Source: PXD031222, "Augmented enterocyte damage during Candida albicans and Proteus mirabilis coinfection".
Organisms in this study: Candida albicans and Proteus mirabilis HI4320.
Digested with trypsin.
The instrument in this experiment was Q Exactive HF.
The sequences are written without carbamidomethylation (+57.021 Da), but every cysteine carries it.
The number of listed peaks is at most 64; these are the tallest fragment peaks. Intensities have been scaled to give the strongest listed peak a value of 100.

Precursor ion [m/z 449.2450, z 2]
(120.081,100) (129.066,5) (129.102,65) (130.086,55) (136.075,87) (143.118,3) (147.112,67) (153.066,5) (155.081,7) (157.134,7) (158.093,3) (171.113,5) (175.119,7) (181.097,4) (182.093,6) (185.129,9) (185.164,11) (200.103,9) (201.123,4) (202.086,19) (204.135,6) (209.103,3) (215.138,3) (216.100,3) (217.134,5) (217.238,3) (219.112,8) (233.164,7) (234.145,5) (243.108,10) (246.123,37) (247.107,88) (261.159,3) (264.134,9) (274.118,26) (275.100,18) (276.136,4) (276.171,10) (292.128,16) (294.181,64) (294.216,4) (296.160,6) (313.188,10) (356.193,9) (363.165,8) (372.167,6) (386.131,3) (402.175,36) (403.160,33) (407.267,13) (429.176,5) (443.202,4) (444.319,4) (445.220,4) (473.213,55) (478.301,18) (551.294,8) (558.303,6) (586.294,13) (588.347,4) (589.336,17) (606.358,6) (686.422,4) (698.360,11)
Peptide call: QYQALFK (confident)
Molecular formula: C43H64N10O11
Share of listed intensity explained: 70%
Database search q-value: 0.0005
From protein: ATP-dependent Clp protease ATP-binding subunit ClpX (clpX, B4EU54)
Protein positions: 336-342
Taxon: Proteus mirabilis
Order taken from the database: Q1-Y2
Ion assignments: 147.112 is y(1); 294.181 is y(2); 407.267 is y(3); 478.301 is y(4); 606.358 is y(5); 292.128 is b(2); 129.102 is y(1)-H2O; 130.086 is y(1)-NH3; 276.171 is y(2)-H2O; 589.336 is y(5)-NH3; 274.118 is b(2)-H2O; 275.100 is b(2)-NH3; 402.175 is b(3)-H2O; 403.160 is b(3)-NH3; 473.213 is b(4)-H2O; 586.294 is b(5)-H2O; 264.134 is a(2); 157.134 is int(AL-CO); 185.129 is int(AL); 200.103 is int(QA); 233.164 is int(LF-CO); 261.159 is int(LF); 313.188 is int(QAL); 363.165 is int(YQA); 120.081 is Imm-F; 136.075 is Imm-Y